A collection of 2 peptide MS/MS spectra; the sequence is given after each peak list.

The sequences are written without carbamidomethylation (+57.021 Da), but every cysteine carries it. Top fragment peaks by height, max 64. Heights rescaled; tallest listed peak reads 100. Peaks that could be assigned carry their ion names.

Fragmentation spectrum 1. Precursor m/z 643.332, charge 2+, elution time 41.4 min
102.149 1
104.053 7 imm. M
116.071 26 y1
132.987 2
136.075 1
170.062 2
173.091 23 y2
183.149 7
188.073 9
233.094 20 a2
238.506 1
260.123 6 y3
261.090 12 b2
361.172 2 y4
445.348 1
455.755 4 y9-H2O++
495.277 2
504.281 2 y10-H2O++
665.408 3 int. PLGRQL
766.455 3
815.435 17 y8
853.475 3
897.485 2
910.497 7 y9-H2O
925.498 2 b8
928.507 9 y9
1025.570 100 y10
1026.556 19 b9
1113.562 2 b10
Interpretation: MEPLGRQLTSGP (99%)
Modifications: none
Elemental formula: C54H92N16O18S
Calculated monoisotopic mass: 1284.6496 Da
Share of listed intensity explained: 89%
Bond coverage: 7 of 11
Protein match: Alpha-2-antiplasmin (SERPINF2, P08697)
Protein's organism: Homo sapiens

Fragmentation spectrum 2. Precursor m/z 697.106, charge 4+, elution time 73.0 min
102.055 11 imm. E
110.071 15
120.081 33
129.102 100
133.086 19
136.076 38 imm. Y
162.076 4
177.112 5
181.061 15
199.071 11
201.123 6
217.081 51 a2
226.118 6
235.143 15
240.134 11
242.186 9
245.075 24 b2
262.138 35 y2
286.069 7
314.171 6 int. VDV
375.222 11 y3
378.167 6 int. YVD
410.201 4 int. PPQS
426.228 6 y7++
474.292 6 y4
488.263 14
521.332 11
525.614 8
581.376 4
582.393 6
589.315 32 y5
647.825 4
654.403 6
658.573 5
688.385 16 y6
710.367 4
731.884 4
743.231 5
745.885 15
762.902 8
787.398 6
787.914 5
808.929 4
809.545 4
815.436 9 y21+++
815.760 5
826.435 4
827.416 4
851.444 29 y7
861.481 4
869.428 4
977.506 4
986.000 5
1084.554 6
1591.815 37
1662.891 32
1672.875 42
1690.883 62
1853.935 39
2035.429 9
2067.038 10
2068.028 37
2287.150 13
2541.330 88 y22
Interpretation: DEPPQSPWDRVKDLATVYVDVLKD (90%)
Modifications: none
Elemental formula: C125H193N31O41
Calculated monoisotopic mass: 2784.3970 Da
Share of listed intensity explained: 35%
Bond coverage: 8 of 23
Protein match: Apolipoprotein A-I (APOA1, P02647)
Protein's organism: Homo sapiens

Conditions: The sample derives from Homo sapiens. Plasma (50 µL) precipitated with 80% acetonitrile (with bovine insulin internal standard), supernatant dried under nitrogen, Oasis HLB PRiME SPE cleanup, reconstituted in 0.1% formic acid; LC-MS on Q Exactive Plus. Experimental condition: material: blood plasma; extract: acetonitrile precipitation and HLB solid-phase extraction (peptides). Measurement was carried out with no protease digestion.